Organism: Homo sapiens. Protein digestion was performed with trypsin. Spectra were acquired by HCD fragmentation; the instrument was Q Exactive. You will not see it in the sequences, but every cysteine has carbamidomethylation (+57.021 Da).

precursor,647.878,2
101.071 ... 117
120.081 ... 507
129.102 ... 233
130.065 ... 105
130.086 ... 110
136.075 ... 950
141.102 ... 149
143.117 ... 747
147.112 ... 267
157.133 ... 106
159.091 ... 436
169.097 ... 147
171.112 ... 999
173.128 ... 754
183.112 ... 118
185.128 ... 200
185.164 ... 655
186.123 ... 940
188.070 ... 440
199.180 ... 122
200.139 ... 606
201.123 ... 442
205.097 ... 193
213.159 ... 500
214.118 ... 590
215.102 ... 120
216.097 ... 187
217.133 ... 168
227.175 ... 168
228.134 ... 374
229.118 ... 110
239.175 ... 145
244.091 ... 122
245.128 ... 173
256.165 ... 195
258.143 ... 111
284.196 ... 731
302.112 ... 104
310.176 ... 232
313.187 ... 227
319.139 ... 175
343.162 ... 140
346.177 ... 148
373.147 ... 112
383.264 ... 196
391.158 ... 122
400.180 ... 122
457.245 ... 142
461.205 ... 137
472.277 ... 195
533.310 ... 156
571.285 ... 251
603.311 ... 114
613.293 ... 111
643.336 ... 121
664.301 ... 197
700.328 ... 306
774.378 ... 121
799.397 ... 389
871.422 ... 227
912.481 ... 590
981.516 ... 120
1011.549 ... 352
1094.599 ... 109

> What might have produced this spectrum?
AVIVLVENFYK
Chance of being right: 0.90

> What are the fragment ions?
147.112 is y1; 310.176 is y2; 457.245 is y3; 571.285 is y4; 700.328 is y5; 799.397 is y6; 912.481 is y7; 1011.549 is y8; 171.112 is b2; 284.196 is b3; 383.264 is b4; 129.102 is y1-H2O; 130.086 is y1-NH3; 143.117 is a2; 343.162 is internal VEN; 373.147 is internal ENF-H2O; 391.158 is internal ENF; 120.081 is imm. F; 136.075 is imm. Y

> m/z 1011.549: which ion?
Peak m/z 1011.549 -> y8: the last 8 residues (VLVENFYK), charge 1+.